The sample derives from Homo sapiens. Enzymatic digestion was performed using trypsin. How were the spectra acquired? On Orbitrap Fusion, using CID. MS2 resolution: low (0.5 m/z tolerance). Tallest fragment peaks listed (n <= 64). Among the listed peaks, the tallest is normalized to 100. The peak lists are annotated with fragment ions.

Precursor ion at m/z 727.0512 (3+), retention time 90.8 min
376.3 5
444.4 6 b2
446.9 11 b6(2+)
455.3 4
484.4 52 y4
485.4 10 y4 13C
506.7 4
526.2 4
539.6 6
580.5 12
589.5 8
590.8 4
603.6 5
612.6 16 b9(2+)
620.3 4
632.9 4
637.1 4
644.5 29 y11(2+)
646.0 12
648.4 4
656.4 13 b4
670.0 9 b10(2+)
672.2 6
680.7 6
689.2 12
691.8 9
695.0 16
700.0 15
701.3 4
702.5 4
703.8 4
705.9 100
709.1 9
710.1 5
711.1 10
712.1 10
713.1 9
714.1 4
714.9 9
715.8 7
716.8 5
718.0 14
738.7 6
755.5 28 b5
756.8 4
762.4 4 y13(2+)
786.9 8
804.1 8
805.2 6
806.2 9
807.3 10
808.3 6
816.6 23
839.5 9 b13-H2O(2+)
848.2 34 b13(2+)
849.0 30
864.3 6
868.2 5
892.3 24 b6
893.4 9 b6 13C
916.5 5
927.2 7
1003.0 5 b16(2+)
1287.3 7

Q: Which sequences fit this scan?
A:
1. (tmt)-VDLVVHPSM(ox)DQNDPLVR (confidence 99%)

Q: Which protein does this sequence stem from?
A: General transcription factor 3C polypeptide 1 (GTF3C1, Q12789), residues 688 to 704.